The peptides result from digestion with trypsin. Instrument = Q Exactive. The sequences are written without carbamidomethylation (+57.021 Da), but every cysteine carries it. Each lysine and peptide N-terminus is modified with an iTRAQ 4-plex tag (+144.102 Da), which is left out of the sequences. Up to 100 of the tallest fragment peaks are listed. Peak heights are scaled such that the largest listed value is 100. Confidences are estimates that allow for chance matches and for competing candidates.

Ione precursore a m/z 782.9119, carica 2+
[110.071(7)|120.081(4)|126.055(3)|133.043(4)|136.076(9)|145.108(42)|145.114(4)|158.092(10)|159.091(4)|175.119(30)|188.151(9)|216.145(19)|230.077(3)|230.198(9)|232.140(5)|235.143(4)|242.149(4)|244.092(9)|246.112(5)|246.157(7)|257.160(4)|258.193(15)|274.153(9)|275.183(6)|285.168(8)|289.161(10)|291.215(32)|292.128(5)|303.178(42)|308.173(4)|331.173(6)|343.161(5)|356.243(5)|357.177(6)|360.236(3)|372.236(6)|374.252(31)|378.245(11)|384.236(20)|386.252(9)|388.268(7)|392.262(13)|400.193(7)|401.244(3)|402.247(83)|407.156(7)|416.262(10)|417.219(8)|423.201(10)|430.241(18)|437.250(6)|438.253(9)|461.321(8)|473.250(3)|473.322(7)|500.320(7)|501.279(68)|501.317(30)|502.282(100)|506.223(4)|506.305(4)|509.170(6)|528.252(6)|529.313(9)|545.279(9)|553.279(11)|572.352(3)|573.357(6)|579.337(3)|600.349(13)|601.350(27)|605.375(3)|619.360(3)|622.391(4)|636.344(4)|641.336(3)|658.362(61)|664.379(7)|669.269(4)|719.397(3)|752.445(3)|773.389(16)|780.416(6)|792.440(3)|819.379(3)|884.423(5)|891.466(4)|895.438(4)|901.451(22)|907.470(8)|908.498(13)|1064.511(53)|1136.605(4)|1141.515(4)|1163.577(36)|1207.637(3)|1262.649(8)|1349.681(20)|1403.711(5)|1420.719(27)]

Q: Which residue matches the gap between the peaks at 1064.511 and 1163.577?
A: Difference 99.066, in line with valine (V) (residue mass 99.068).

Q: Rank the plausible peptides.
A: ASVVYQDLQQGGR [high]

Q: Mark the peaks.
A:
402.247	b3
658.362	y6
1064.511	y9
303.178	b2
145.108	intact tag
1163.577	y10
374.252	a3
501.317	b4
175.119	y1
901.451	y8
384.236	b3-H2O
1349.681	y12
216.145	b1
773.389	y7
289.161	y3
158.092	y1-NH3
244.092	internal-QD
188.151	a1
136.076	imm(Y)
545.279	y5
417.219	y4
907.470	b7
1262.649	y11
285.168	b2-H2O
407.156	internal-YQD
664.379	b5
473.322	a4
400.193	y4-NH3
275.183	a2
357.177	internal-QDL
528.252	y5-NH3
292.128	internal-YQ
884.423	y8-NH3
232.140	y2
506.223	internal-VYQD
242.149	internal-LQ
641.336	y6-NH3
792.440	b6

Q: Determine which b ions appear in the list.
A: b1, b2, b3, b4, b5, b6 and b7.